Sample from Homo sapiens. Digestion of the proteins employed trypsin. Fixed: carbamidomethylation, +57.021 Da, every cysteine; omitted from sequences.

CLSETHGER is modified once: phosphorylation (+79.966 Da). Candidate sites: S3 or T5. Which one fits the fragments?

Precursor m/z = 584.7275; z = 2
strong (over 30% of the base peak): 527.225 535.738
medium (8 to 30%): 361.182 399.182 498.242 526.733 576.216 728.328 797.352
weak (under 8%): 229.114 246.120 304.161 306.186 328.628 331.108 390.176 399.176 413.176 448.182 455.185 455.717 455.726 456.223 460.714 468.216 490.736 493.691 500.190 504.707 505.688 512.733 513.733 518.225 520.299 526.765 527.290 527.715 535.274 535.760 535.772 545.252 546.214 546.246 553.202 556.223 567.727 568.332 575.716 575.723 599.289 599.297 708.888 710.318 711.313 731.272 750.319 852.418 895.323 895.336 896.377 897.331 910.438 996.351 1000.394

The site that agrees with y5 at 599.289 and y6 at 728.328 is S3 and not T5. Localized to S3: CLS[Phospho]ETHGER.

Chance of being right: 99%
Ion assignments:
535.738	precursor-H3PO4²⁺
576.216	precursor-NH3²⁺
498.242	y4
797.352	y7-H3PO4
399.182	y7-H3PO4²⁺
728.328	y6
361.182	y3
599.289	y5
575.723	precursor-H2O²⁺
895.336	y7
304.161	y2
456.223	y8-H3PO4²⁺ iso1
910.438	y8-H3PO4
711.313	y6-NH3
710.318	y6-H2O
504.707	y8²⁺
455.726	y8-H3PO4²⁺